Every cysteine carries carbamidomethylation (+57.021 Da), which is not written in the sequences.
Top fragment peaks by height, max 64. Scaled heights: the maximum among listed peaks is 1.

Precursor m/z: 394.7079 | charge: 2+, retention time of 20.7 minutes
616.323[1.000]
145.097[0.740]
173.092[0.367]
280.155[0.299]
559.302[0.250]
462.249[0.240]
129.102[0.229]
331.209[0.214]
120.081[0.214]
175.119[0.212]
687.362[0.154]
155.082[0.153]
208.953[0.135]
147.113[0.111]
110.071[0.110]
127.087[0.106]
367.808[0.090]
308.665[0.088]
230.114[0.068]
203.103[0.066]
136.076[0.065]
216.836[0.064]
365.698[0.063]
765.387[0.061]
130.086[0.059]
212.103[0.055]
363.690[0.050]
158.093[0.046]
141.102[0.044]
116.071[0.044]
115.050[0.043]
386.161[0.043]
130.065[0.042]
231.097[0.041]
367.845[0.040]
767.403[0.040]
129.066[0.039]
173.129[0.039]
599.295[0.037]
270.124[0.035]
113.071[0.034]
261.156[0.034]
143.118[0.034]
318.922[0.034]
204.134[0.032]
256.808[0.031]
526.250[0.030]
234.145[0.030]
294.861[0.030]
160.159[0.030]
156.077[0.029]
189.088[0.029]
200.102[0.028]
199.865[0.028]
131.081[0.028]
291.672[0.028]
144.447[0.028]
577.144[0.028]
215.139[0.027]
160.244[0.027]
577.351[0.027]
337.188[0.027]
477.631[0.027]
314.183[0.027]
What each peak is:
- 175.119: y1 +R
- 331.209: y3 +GV
- 462.249: y4 +M
- 559.302: y5 +P
- 280.155: y5^2
- 616.323: y6 +G
- 308.665: y6^2
- 687.362: y7 +A
- 173.092: b2 +TA
- 230.114: b3 +G
- 158.093: y1-NH3
- 314.183: y3-NH3
- 599.295: y6-NH3
- 155.082: b2-H2O
- 212.103: b3-H2O
- 145.097: a2
- 129.066: int. AG
Plausible peptides:
- TAGPMGVR (prob. 0.99)
Chemical formula: C32H57N11O10S; Monoisotopic mass: 787.4011 Da; Mass error: +0.2 ppm; Matched intensity: 61%; Peptide ends: one end was not made by the enzyme

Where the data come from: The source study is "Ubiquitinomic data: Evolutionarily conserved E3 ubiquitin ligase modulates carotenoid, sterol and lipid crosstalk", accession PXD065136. Sample species: Phaffia rhodozyma. Digest: trypsin. Precursors were fragmented using HCD; instrument: Q Exactive HF-X.